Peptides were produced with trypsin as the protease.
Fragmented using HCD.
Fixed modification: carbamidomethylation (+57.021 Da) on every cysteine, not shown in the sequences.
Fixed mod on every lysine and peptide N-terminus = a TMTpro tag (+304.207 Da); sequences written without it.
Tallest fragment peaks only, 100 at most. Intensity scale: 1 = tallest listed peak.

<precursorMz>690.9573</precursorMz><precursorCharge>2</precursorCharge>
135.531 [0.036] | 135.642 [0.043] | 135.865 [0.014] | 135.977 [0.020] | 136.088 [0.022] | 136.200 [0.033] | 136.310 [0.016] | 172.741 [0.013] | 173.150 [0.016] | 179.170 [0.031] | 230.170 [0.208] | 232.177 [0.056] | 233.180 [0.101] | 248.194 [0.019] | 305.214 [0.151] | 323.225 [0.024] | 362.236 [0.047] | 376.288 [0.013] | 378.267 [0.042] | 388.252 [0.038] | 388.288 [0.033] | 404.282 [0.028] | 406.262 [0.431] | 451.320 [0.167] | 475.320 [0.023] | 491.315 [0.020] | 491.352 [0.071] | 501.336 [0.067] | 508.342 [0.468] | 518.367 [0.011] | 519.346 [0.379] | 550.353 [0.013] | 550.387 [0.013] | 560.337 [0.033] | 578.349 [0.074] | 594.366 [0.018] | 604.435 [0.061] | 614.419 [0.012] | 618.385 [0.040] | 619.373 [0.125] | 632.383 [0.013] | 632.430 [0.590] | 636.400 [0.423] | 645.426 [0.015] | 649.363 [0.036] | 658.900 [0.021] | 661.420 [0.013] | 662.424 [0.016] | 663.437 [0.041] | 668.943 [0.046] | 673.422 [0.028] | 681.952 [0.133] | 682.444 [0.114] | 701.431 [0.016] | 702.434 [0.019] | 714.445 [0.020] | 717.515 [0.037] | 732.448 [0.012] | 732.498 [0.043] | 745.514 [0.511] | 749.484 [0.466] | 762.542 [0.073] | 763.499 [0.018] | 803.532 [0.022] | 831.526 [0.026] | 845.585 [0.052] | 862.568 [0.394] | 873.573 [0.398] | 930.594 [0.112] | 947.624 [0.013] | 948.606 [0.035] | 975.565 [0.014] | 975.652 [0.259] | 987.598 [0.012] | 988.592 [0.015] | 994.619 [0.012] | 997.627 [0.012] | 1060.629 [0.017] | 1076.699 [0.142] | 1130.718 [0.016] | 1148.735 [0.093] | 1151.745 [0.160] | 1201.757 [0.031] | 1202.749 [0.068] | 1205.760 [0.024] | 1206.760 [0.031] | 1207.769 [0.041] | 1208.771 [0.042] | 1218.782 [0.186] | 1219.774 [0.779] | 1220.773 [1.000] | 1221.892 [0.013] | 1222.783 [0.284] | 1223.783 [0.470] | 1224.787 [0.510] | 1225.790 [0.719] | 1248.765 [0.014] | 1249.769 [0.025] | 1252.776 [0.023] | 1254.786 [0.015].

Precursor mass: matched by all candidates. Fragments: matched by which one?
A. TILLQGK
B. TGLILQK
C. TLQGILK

A, i.e. TILLQGK.

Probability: 0.99
Matched peaks: 451.320 -> y1, 508.342 -> y2, 636.400 -> y3, 749.484 -> y4, 862.568 -> y5, 975.652 -> y6, 406.262 -> b1, 519.346 -> b2, 632.430 -> b3, 745.514 -> b4, 873.573 -> b5, 930.594 -> b6, 491.315 -> y2-NH3, 618.385 -> y3-H2O, 619.373 -> y3-NH3, 501.336 -> b2-H2O, 614.419 -> b3-H2O, 378.267 -> a1, 491.352 -> a2, 604.435 -> a3, 717.515 -> a4, 681.952 -> p-H2O(2+), 682.444 -> p-NH3(2+), 305.214 -> whole tag